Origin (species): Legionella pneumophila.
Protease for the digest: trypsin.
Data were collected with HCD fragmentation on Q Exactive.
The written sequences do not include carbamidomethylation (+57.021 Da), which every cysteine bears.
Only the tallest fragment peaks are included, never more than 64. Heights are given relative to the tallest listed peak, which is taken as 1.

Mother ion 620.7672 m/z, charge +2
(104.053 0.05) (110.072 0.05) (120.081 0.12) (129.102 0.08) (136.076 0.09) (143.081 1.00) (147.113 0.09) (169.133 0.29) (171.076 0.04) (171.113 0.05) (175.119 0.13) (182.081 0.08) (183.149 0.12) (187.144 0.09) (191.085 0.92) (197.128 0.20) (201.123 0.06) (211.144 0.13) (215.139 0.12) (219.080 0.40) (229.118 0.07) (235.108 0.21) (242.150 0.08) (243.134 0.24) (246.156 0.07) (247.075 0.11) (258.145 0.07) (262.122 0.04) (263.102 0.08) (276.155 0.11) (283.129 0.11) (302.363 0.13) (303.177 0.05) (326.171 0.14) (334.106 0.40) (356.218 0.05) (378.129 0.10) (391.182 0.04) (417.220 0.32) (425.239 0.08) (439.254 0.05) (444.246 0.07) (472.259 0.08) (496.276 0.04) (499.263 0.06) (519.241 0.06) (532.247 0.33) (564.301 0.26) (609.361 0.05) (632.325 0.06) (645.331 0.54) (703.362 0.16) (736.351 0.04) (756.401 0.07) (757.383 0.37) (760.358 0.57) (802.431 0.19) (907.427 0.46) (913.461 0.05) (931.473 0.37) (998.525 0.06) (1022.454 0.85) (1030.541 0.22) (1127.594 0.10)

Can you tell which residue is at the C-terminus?
Arginine, written R.

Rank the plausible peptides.
SMDFDLDNQR (prob. 99%)

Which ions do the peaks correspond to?
175.119 y(1), 303.177 y(2), 417.220 y(3), 532.247 y(4), 645.331 y(5), 760.358 y(6), 907.427 y(7), 1022.454 y(8), 219.080 b(2), 334.106 b(3), 191.085 a(2), 201.123 internal DL-CO, 229.118 internal DL, 235.108 internal DF-CO, 247.075 internal MD, 263.102 internal DF, 378.129 internal DFD, 104.053 imm. M, 120.081 imm. F

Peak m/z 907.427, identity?
For m/z 907.427, the assignment is y(7): the last 7 residues (FDLDNQR), charge 1+.

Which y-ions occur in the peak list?
y1, y2, y3, y4, y5, y6, y7 and y8.

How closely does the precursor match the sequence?
Compared with the calculated m/z (620.7668), the error amounts to +0.7 ppm.

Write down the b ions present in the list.
b2 and b3.